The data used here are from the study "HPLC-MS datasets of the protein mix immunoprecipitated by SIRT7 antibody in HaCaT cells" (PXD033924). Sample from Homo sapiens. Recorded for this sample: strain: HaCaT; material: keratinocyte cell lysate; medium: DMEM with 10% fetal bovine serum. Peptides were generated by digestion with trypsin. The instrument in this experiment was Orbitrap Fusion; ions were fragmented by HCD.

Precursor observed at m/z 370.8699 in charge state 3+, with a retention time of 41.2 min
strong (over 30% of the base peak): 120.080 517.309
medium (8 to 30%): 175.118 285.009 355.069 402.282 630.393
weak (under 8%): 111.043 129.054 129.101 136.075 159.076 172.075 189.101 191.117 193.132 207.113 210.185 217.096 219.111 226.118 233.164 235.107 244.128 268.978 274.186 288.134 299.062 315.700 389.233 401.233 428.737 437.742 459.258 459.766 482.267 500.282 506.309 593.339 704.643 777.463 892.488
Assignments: 175.12 = y1, 274.19 = y2, 402.28 = y3, 517.31 = y4, 630.39 = y5, 315.70 = y5(2+), 777.46 = y6, 389.23 = y6(2+), 892.49 = y7, 482.27 = y8(2+), 219.11 = b2, 193.13 = y3-NH3(2+), 500.28 = y4-NH3, 437.74 = y7-H2O(2+), 191.12 = a2, 244.13 = internal DK, 120.08 = F immonium
Candidate: FAS(fo)FIDKVR (highly likely, 90%)
Mods: formylation on S3; Theoretical neutral mass: 1109.5869 Da; Explained intensity: 68%; Cleavages seen: 8 of 8; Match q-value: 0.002; Order taken from the database: none